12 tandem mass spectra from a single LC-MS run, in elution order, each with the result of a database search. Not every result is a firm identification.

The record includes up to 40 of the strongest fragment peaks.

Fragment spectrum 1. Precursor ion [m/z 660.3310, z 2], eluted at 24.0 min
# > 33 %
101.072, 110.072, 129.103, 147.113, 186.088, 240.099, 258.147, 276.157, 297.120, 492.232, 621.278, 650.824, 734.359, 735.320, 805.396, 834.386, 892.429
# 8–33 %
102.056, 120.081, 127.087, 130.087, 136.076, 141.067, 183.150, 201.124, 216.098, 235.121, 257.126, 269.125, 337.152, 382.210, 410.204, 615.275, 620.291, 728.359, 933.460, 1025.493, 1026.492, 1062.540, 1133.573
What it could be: {"QGAGLSALETDEK picked at isotope +1": "99%"}
Fragment annotation: a1 (101.072), imm E (102.056), y1-H2O (129.103), y1-NH3 (130.087), y1 (147.113), b2 (186.088), internal-LS (201.124), b3-NH3 (240.099), b3 (257.126), y2-H2O (258.147), y2 (276.157), b4-NH3 (297.120), b5-NH3 (410.204), y4 (492.232), y5 (621.278), parent-H2O++ (650.824), y6 (734.359), y7 (805.396), y8 (892.429), b11-H2O (1025.493), b11-H2O isotope (1026.492), y10 (1062.540), y11 (1133.573)

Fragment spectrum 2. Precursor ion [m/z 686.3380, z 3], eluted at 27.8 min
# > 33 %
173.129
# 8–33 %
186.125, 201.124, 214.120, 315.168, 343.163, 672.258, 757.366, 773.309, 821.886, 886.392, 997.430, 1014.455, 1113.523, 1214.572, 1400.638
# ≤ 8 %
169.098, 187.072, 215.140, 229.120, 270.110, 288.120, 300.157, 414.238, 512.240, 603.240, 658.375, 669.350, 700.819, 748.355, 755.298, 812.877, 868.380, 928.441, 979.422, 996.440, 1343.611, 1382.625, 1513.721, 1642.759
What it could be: {"KELDGLWSFRADFSDNR picked at isotope +1": "50%", "anything else": "50%"}
Fragment annotation: y11++ (700.819), y12-H2O++ (748.355), y12++ (757.366), y11-H2O (1382.625), y11 (1400.638), y12 (1513.721)

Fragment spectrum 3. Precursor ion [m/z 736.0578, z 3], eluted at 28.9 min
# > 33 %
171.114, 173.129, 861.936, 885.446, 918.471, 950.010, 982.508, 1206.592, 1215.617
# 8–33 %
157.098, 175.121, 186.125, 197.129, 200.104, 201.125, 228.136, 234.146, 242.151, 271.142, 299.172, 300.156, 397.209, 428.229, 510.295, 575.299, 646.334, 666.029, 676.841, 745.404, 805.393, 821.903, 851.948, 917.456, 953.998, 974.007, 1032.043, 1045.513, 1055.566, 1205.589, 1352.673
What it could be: {"AAVGALLEQHGLQGDVAFGHSK picked at isotope +1": "99%"}
Fragment annotation: internal-VG (157.098), internal-AV (171.114), internal-AVG (228.136), y2 (234.146), b3 (242.151), b4 (299.172), y4 (428.229), y5 (575.299), y6 (646.334), y13++ (676.841), y7 (745.404), y15++ (805.393), y16++ (861.936), y9 (917.456), y17++ (918.471), y18++ (953.998), y19++ (982.508), y20++ (1032.043), y10 (1045.513), y12 (1215.617), y13 (1352.673)

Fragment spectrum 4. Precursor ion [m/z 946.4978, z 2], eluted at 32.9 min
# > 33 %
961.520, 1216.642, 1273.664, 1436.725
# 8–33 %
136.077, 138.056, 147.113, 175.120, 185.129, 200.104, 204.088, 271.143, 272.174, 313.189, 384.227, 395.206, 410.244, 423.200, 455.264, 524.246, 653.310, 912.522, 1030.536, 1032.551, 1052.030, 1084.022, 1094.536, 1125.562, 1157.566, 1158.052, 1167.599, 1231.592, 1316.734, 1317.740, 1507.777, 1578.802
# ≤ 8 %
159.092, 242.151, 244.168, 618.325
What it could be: {"ALQAAYGPSAPSMTSAVLR picked at isotope +1": "99%"}
Fragment annotation: imm Y (136.077), y1 (175.120), b2 (185.129), internal-QA (200.104), internal-LQ (242.151), internal-QAA (271.143), b3 (313.189), b4 (384.227), b5 (455.264), b6 (618.325), y9 (961.520), y10 (1032.551), y12 (1216.642), y13 (1273.664), y14 (1436.725), y15 (1507.777), y16 (1578.802)

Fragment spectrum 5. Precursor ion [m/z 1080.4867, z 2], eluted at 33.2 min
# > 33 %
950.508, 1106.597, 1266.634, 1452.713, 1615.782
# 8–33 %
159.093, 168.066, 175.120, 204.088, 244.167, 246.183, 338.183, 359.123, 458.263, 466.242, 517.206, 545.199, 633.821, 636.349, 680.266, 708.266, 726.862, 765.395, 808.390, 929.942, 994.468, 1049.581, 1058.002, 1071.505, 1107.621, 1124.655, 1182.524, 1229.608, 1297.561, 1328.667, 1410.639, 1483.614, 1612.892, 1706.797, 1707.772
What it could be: {"GDEGWYWC(+57.02)GVK(+57.02)EGLQYR": "75%", "anything else": "25%"}
Fragment annotation: imm W (159.093), y1 (175.120), y2 (338.183), b4 (359.123), y3 (466.242), a5 (517.206), b5 (545.199), y10++ (633.821), y5 (636.349), a6 (680.266), b6 (708.266), y11++ (726.862), y6 (765.395), y12++ (808.390), y14++ (929.942), y7 (950.508), y15++ (994.468), y8 (1049.581), y9 (1106.597), y10 (1266.634), y11 (1452.713), y12 (1615.782)

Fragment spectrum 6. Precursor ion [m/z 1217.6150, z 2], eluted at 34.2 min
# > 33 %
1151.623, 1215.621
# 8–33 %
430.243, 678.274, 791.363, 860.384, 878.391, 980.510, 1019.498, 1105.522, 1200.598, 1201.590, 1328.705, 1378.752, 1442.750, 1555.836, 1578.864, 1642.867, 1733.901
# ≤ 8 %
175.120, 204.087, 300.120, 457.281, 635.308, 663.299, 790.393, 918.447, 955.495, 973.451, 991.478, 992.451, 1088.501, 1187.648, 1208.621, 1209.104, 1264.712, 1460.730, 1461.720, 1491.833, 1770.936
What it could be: {"LPDSSYQSINIPVTQNM(+15.99)VPSAR picked at isotope +1": "99%"}
Fragment annotation: y1 (175.120), internal-PDS (300.120), y4 (430.243), a6 (635.308), b6 (663.299), internal-PDSSYQ (678.274), y7 (790.393), b7 (791.363), b8-H2O (860.384), b8 (878.391), y8 (918.447), y9-CH4SO (955.495), b9 (991.478), y9 (1019.498), b10-NH3 (1088.501), b10 (1105.522), y11-CH4SO (1151.623), b11-H2O (1200.598), b11-NH3 (1201.590), y11 (1215.621), y12-CH4SO (1264.712), y12 (1328.705), y13-CH4SO (1378.752), y13 (1442.750), y14-CH4SO (1491.833), y14 (1555.836), y15-CH4SO (1578.864), y15 (1642.867), y16 (1770.936)

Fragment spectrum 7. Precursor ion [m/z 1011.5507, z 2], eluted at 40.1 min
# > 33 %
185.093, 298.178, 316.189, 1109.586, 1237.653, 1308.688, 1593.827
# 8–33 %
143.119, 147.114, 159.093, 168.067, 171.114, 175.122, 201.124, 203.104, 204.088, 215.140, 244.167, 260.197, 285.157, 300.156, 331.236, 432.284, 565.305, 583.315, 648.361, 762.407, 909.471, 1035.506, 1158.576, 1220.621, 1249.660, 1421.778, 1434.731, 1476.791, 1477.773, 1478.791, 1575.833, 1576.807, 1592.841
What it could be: {"TTLIN(+0.98)GIAQVTFNSETAIK": "90%", "TTLINGIAQVTFNSETAIK picked at isotope +1": "10%"}
The extra dalton could be deamidation or an isotope peak.
Fragment annotation for the first candidate: internal-GI-CO (143.119), y1 (147.114), internal-GI (171.114), b2-H2O (185.093), internal-VT (201.124), b2 (203.104), internal-TL (215.140), y2 (260.197), b3-H2O (298.178), b3 (316.189), y3 (331.236), y4 (432.284), b6-H2O (583.315), y6 (648.361), y7 (762.407), y8 (909.471), y10 (1109.586), y11-NH3 (1220.621), y11 (1237.653), y12 (1308.688), y13 (1421.778), y14 (1478.791), y15-NH3 (1576.807), y15 (1593.827)

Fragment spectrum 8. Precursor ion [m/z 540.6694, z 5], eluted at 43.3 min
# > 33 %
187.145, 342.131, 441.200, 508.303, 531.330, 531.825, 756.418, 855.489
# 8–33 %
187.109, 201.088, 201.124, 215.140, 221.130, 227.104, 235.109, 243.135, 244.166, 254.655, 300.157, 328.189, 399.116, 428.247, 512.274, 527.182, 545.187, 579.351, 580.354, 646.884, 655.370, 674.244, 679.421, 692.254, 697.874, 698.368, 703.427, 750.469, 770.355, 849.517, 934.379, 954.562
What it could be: {"EGDDQFLEVAEAPEDVVVTFPVHR picked at isotope +1": "90%"}
Fragment annotation: internal-AE (201.088), internal-VT (201.124), internal-LE-CO (215.140), internal-PE (227.104), internal-LE (243.135), y4++ (254.655), internal-EVA (300.157), y5++ (328.189), internal-PED (342.131), b4-H2O (399.116), y7++ (428.247), internal-PEDV (441.200), y4 (508.303), b5-H2O (527.182), b5 (545.187), y5 (655.370), b6-H2O (674.244), b6 (692.254), y12++ (697.874), y6 (756.418), y7 (855.489), b8 (934.379), y8 (954.562)

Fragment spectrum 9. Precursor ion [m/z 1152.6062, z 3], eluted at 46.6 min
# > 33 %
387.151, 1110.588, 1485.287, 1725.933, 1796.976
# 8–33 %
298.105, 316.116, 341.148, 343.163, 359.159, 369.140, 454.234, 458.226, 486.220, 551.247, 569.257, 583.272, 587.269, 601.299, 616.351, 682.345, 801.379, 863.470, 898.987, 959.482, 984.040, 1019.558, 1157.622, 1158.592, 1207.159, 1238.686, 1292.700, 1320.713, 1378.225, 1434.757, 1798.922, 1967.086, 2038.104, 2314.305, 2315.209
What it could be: {"EADAVTIDGGLVFEAGLAPYNLKPIVAEFYGSK picked at isotope +1": "99%"}
Fragment annotation: b3-H2O (298.105), b3 (316.116), internal-IDGG (343.163), a4 (359.159), b4-H2O (369.140), b4 (387.151), y4 (454.234), a5 (458.226), b5 (486.220), b6-H2O (569.257), b6 (587.269), y5 (601.299), internal-PYNLK (616.351), b7-H2O (682.345), y7 (801.379), y15++ (863.470), y16++ (898.987), y18++ (984.040), y19++ (1019.558), y10 (1110.588), y21++ (1157.622), y22++ (1207.159), y11 (1238.686), y25++ (1320.713), y26++ (1378.225), y27++ (1434.757), y28++ (1485.287), y15 (1725.933), y16 (1796.976), y18 (1967.086), y19 (2038.104)

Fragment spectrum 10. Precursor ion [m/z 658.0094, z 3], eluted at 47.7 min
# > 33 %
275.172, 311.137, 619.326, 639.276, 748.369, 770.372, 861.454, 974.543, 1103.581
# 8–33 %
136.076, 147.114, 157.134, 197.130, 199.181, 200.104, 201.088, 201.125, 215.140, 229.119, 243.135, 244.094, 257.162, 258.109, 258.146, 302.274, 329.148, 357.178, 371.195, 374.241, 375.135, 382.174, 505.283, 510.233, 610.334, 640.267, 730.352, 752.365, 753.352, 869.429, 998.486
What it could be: {"EAQAQELVELIENMVQK": "75%", "anything else": "25%"}
Fragment annotation: y1 (147.114), internal-AQ (200.104), b2 (201.088), internal-VE-CO (201.125), internal-EL-CO (215.140), internal-VE (229.119), internal-EL (243.135), internal-EN (244.094), y2-H2O (257.162), internal-QE (258.109), y2-NH3 (258.146), y2 (275.172), b3-H2O (311.137), b3 (329.148), internal-IEN (357.178), internal-QEL (371.195), y3 (374.241), internal-ENM (375.135), b4-H2O (382.174), y4 (505.283), b5-H2O (510.233), y5 (619.326), b6-H2O (639.276), b6-NH3 (640.267), y6-H2O (730.352), y6 (748.369), b7-H2O (752.365), b7-NH3 (753.352), b7 (770.372), y7 (861.454), y8 (974.543), b9 (998.486), y9 (1103.581)

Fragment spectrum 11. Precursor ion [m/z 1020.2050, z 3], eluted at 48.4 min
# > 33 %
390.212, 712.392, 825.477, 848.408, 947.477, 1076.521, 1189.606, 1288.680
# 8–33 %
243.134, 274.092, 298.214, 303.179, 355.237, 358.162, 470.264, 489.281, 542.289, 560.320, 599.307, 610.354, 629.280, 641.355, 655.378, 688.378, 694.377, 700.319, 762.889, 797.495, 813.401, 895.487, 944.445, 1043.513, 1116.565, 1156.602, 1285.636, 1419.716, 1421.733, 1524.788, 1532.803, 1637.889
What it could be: {"AILEDLGLPLTSDDALMVLEVC(+57.02)QAVSQR picked at isotope +2": "99%"}
Fragment annotation: internal-LE (243.134), b3 (298.214), y2 (303.179), internal-LED (358.162), y3 (390.212), y4 (489.281), b5 (542.289), y5 (560.320), internal-PLTSDD (629.280), y6 (688.378), b7-H2O (694.377), b7 (712.392), b8 (825.477), y7 (848.408), y8 (947.477), y9 (1076.521), y20++ (1116.565), y10 (1189.606), y11 (1288.680), y12 (1419.716), b15 (1524.788), y13 (1532.803)

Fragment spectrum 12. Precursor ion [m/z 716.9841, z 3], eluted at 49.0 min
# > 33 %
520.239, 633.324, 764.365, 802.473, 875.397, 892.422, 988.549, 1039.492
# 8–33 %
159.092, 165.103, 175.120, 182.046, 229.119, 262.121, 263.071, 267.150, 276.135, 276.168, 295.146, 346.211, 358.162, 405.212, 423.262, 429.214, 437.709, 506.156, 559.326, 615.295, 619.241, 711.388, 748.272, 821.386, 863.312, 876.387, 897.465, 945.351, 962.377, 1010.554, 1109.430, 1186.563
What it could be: {"DM(+15.99)ENLEDVFFQMLDETR picked at isotope +1": "99%"}
Fragment annotation: y1 (175.120), internal-LD (229.119), b2 (263.071), internal-FF-CO (267.150), internal-FQ (276.135), y2 (276.168), internal-FF (295.146), internal-LED (358.162), y3 (405.212), y7-H2O++ (437.709), b4 (506.156), y4 (520.239), b5 (619.241), y5 (633.324), y6 (764.365), b7 (863.312), y7-NH3 (875.397), y7 (892.422), b8-NH3 (945.351), b8 (962.377), y8 (1039.492), y9 (1186.563)

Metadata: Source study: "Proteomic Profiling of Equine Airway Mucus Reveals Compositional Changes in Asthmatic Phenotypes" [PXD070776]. This one is from Equus caballus. Sample conditions: material: airway mucus from bronchoalveolar lavage fluid; extract: Alcian Blue precipitated mucus pellet, FASP tryptic digest. The peptides come from proteins digested with trypsin. Mass spectrometer: Q Exactive HF. Fragmentation method: HCD.